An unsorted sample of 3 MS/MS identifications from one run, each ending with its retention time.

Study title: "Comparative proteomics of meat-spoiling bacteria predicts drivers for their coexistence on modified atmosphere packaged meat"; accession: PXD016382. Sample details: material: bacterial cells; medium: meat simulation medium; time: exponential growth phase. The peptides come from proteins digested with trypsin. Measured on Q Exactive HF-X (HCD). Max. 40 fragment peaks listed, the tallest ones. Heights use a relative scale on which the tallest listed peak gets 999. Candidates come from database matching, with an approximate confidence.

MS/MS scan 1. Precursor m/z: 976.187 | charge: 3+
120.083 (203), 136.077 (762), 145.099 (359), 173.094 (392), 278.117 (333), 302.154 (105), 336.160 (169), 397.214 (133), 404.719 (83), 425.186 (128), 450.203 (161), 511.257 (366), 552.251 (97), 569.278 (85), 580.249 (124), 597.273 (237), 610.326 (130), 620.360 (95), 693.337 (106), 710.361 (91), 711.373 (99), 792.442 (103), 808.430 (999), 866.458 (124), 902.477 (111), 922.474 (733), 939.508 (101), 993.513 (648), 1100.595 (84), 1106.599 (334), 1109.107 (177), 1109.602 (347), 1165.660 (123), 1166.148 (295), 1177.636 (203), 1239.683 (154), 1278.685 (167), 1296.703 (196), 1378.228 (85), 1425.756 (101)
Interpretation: TAYNFLGGLLAHATAFTALANPTVNSYK 99%
Annotated peaks: 120.083: Imm-F, 136.077: Imm-Y, 145.099: a2, 173.094: b2, 278.117: internal YN, 336.160: b3, 397.214: y3, 404.719: y7(2+), 425.186: internal YNF, 450.203: b4, 511.257: y4, 569.278: a5, 580.249: b5-NH3, 597.273: b5, 610.326: y5, 693.337: b6-NH3, 710.361: b6, 711.373: y6, 808.430: y7, 866.458: b17-H2O(2+), 902.477: b18-NH3(2+), 922.474: y8, 993.513: y9, 1100.595: y22-NH3(2+), 1106.599: y10, 1109.107: y22(2+), 1109.602: y22(2+)+i, 1177.636: y11, 1278.685: y12, 1425.756: y13
Eluted at 69.2 min

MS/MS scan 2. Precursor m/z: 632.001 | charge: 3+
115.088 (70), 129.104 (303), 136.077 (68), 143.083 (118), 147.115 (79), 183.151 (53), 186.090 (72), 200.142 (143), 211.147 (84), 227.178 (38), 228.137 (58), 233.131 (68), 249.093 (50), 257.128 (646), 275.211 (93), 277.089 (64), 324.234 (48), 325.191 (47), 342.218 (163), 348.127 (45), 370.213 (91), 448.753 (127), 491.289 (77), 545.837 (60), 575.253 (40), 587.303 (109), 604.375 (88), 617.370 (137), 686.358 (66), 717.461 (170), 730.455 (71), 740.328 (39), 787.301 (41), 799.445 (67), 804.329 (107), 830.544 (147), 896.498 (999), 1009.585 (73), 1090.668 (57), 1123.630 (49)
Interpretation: M[Oxidation]EANLDNPYILITDKK 99%
Annotated peaks: 129.104: y1-H2O, 136.077: Imm-Y, 147.115: y1, 249.093: a2, 275.211: y2, 277.089: b2, 348.127: b3, 491.289: y4, 545.837: y9(2+), 575.253: b5, 604.375: y5, 717.461: y6, 740.328: b7-CH4SO, 787.301: b7-NH3, 804.329: b7, 830.544: y7, 1090.668: y9
Eluted at 49.6 min

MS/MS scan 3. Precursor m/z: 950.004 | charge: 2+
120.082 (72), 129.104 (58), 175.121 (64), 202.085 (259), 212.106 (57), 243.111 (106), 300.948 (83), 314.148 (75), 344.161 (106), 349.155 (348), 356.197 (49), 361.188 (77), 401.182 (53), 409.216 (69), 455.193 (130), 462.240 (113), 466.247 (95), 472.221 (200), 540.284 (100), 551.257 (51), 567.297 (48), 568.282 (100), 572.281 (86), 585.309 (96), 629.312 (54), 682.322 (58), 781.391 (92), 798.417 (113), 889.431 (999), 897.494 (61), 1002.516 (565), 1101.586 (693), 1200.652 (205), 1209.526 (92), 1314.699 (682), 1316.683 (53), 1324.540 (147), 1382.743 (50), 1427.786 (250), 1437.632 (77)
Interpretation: ASANQINVVLPYYGYAR 99%
Annotated peaks: 175.121: y1, 212.106: b3-H2O, 243.111: internal NQ, 314.148: internal ANQ, 344.161: b4, 356.197: internal NQI, 401.182: internal SANQ, 455.193: b5-NH3, 466.247: y4, 472.221: b5, 567.297: b6-H2O, 568.282: b6-NH3, 585.309: b6, 629.312: y5, 682.322: b7-NH3, 781.391: b8-NH3, 798.417: b8, 889.431: y7, 897.494: b9, 1002.516: y8, 1101.586: y9, 1200.652: y10, 1314.699: y11, 1427.786: y12
Eluted at 54.0 min